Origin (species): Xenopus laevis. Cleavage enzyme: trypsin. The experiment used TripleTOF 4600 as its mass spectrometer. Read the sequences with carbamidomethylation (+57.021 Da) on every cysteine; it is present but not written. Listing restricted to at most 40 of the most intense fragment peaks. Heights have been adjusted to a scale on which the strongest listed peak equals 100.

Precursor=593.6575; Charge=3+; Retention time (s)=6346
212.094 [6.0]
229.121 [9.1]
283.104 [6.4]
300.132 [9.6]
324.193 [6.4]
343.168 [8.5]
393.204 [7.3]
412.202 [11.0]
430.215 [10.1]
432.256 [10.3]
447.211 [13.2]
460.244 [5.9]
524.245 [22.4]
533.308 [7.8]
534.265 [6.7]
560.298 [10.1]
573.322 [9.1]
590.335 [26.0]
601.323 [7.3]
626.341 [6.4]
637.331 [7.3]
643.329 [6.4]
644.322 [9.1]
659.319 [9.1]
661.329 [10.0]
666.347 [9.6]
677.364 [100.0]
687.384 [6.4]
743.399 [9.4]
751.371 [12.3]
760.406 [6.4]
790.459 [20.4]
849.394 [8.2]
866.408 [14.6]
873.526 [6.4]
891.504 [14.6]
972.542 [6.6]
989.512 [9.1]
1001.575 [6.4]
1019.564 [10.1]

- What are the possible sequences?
  NGQFITVQTISGTGSLR
How sure: 99%

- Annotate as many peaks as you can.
  y4 = 432.256 | y5 = 533.308 | y6 = 590.335 | y7 = 677.364 | y8 = 790.459 | y9 = 891.504 | y10 = 1019.564 | b3 = 300.132 | b4 = 447.211 | b5 = 560.298 | b6 = 661.329 | b7 = 760.406 | b9 = 989.512 | y12-H2O²⁺ = 601.323 | b3-NH3 = 283.104 | b6-H2O = 643.329

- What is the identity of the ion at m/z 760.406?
  m/z 760.406 is due to b7, that is, the first 7 residues (NGQFITV), charge 1+.

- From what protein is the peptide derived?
  Aspartate aminotransferase (got2.L, Q7SZS3), residues 120 to 136 (shared; other genes: 1).